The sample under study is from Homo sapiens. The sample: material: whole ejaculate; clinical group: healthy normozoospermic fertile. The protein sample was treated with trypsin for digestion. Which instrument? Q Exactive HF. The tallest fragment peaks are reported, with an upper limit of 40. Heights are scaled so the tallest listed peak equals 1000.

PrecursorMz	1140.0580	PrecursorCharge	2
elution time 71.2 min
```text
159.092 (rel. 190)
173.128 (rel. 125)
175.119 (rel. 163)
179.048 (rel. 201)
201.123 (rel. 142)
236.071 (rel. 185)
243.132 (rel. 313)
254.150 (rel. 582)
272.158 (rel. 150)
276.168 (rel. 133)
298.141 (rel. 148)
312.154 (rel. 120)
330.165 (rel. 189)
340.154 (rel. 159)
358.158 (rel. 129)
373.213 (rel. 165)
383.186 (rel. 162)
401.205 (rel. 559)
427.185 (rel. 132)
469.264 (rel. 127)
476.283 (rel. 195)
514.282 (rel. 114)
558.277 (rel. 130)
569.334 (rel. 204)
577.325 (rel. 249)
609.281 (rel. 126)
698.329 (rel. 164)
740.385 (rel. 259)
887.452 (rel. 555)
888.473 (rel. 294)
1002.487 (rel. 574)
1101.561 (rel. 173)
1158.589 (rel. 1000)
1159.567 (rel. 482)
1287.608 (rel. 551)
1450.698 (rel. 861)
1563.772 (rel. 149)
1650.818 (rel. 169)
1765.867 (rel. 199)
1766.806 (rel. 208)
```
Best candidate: ASIEIDSLYEGVDFYTSITR
Conf.: very strong
Modified residues: none; Elemental formula: C102H155N23O36; Calculated mass: 2278.1005 Da; Mass error: +0.4 ppm; Explained intensity: 68%; Cleavages seen: 16 of 19; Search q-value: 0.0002; From protein: Heat shock-related 70 kDa protein 2 (HSPA2, P54652); Termini: one end was not made by the enzyme; Order not fixed by the main ion series: A1-I3, S17-I18
Ion assignments:
175.12,y1+
276.17,y2+
476.28,y4+
577.33,y5+
740.39,y6+
887.45,y7+
1002.49,y8+
1101.56,y9+
1158.59,y10+
1287.61,y11+
1450.70,y12+
1563.77,y13+
1650.82,y14+
272.16,b3+
401.21,b4+
514.28,b5+
254.15,b3-H2O+
383.19,b4-H2O+
698.33,b7-H2O+
173.13,internal-SI-CO
201.12,internal-SI
312.15,internal-SIE-H2O
330.17,internal-SIE